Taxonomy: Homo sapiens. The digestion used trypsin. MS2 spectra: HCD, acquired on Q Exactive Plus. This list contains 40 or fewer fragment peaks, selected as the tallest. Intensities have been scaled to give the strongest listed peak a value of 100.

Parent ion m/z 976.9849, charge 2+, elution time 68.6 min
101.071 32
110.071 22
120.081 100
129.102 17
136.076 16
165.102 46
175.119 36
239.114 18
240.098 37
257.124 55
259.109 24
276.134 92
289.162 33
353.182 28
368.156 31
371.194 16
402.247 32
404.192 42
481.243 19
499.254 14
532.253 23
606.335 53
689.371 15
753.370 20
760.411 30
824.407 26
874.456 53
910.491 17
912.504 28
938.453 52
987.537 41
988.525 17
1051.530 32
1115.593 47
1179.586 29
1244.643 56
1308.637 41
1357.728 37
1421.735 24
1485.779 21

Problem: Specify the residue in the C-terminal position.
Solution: Arginine (R)

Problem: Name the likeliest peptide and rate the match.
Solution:
- FQQQLEQLNAM(+15.99)GFLNR (90%)
- FQQQLEQLNSMGFINR (10%)
The evidence is split between these peptides.

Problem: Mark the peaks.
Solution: 101.071 is imm. Q, 120.081 is imm. F, 175.119 is y1, 257.124 is int QQ, 259.109 is b2-NH3, 276.134 is b2, 289.162 is y2, 353.182 is int QLE-H2O, 371.194 is int QLE, 402.247 is y3, 404.192 is b3, 499.254 is int QQLE, 532.253 is b4, 606.335 is y5, 689.371 is y6-CH4SO, 753.370 is y6, 760.411 is y7-CH4SO, 824.407 is y7, 874.456 is y8-CH4SO, 938.453 is y8, 987.537 is y9-CH4SO, 1051.530 is y9, 1115.593 is y10-CH4SO, 1179.586 is y10, 1244.643 is y11-CH4SO, 1308.637 is y11, 1357.728 is y12-CH4SO, 1421.735 is y12, 1485.779 is y13-CH4SO

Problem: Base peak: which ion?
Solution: Ion imm. F is the peak at m/z 120.081: the immonium ion of phenylalanine.